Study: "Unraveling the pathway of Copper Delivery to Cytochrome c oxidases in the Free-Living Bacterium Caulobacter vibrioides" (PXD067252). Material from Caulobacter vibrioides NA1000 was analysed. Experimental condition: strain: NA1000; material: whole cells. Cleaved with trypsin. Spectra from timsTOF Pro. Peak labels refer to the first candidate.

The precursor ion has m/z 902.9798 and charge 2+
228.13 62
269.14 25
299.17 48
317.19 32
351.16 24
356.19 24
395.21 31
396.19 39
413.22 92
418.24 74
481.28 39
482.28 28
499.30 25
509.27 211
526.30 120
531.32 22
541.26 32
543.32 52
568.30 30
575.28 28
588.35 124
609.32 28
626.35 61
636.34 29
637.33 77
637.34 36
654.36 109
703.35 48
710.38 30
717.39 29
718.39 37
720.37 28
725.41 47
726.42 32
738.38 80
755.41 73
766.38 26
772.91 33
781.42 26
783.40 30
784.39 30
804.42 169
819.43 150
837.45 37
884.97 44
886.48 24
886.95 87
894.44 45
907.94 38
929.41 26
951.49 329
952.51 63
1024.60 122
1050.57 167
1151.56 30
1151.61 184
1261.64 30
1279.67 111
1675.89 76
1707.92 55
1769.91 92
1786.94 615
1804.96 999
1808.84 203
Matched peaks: y_3 +AAR = 317.19, y_4 +T = 418.24, y_5 +L = 531.32, y_6 +G = 588.35, y_7 +E = 717.39, y_8 +S = 804.42, y_9 +F = 951.49, y_10 +V = 1050.57, y_11 +T = 1151.61, y_12 +Q = 1279.67, b_2 +QV = 228.13, b_3 +A = 299.17, b_4 +N = 413.22, b_5 +L = 526.30, b_6 +Q = 654.36, b_7 +T = 755.41, y_12-H2O = 1261.64, b_4-H2O = 395.21, b_4-NH3 = 396.19, b_5-NH3 = 509.27, b_6-H2O = 636.34, b_6-NH3 = 637.33, b_7-NH3 = 738.38, b_8-NH3 = 837.45, prec = 1804.96, internal-NLQ = 356.19
Candidate: QVANLQTVFSEGLTAAR (high)
Mods: none
Chemical formula: C78H129N23O26
Theoretical neutral mass: 1803.9479 Da
Precursor error: -1.6 ppm
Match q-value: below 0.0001
Source protein: Phospholipid-lipopolysaccharide ABC transporter (CCNA_00307, A0A0H3C504)
Species: Caulobacter vibrioides
Observed mass: 1803.945 Da
Order not shown by the fragments: Q1-V2, A15-R17